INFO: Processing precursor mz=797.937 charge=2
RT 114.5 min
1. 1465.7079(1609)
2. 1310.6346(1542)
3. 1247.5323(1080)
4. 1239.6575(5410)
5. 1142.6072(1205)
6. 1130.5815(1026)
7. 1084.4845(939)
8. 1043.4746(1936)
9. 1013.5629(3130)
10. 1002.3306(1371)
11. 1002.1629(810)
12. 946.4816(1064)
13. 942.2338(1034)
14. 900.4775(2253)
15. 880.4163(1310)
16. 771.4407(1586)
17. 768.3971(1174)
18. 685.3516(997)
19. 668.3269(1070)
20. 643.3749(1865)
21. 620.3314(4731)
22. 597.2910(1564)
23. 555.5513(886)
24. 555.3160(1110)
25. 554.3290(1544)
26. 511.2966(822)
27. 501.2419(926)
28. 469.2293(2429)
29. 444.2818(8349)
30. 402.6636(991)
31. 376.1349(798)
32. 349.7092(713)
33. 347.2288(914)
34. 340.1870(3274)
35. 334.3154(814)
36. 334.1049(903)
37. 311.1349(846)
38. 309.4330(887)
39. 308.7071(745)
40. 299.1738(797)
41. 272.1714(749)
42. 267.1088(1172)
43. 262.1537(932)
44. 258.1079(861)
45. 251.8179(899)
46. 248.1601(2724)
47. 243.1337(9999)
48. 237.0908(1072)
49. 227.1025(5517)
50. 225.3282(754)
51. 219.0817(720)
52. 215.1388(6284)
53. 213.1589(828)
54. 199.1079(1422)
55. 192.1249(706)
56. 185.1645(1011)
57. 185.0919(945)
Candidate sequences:
* IELPEIEQAQPVTK | 0.99
Modifications: none
Formula: C71H119N17O24
Matched intensity: 65%
Backbone bonds with an ion: 10 of 13
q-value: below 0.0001
From protein: Cobyrinate a,c-diamide synthase (cbiA-1, Q8KDW5)
Location: 245-258
Annotated peaks: 243.1337 is b2+, 444.2818 is y4+, 215.1388 is a2+, 227.1025 is internal-PE, 1239.6575 is y11+, 620.3314 is y11++, 340.1870 is internal-ELP, 1013.5629 is y9+, 248.1601 is y2+, 469.2293 is internal-ELPE, 900.4775 is y8+, 643.3749 is y6+, 771.4407 is y7+, 597.2910 is internal-PEIEQ, 554.3290 is y5-H2O+, 199.1079 is internal-PE-CO, 1142.6072 is y10+, 555.3160 is y5-NH3+, 668.3269 is internal-PEIEQA, 347.2288 is y3+, 258.1079 is internal-EQ

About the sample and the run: The sample derives from Chlorobaculum tepidum TLS. Sample conditions: material: whole cell lysate; time: 40 hours post incubation. Enzyme used for proteolysis: trypsin. Fragmentation technique: HCD.